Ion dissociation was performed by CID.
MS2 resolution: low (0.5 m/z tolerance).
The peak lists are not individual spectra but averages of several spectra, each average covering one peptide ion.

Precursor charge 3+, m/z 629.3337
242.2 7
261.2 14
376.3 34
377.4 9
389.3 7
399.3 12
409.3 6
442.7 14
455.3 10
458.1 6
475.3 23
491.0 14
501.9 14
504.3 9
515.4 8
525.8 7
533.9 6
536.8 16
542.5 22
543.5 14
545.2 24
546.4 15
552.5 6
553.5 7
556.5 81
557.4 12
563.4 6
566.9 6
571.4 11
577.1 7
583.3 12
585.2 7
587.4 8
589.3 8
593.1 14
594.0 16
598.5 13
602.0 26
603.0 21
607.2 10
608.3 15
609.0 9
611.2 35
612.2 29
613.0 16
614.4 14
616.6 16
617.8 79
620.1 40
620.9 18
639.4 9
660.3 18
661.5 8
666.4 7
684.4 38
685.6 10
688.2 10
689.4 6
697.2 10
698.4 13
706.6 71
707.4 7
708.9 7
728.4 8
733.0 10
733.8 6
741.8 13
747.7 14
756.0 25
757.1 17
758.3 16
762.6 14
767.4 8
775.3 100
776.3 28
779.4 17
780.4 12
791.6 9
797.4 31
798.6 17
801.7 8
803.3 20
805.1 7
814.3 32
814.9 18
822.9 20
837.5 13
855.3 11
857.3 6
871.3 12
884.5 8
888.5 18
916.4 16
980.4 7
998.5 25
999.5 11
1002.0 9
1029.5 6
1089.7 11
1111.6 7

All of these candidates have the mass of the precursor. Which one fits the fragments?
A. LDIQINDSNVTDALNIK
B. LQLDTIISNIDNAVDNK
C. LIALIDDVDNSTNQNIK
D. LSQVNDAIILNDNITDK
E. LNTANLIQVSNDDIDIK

The answer is B. Match counts for b and y ions: 3 for A, 21 for B, 4 for C, 3 for D and 2 for E.

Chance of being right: 99%
Fragment annotation: 261.2 y2 | 376.3 y3 | 475.3 y4 | 660.3 y6 | 775.3 y7 | 888.5 y8 | 501.9 y9(2+) | 1089.7 y10 | 545.2 y10(2+) | 602.0 y11(2+) | 708.9 y13(2+) | 822.9 y15(2+) | 242.2 b2 | 571.4 b5 | 684.4 b6 | 797.4 b7 | 884.5 b8 | 442.7 b8(2+) | 998.5 b9 | 1111.6 b10 | 556.5 b10(2+) | 706.6 b13(2+) | 756.0 b14(2+) | 666.4 b6-H2O | 377.4 y3+i | 685.6 b6+i | 776.3 y7+i | 798.6 b7+i | 999.5 b9+i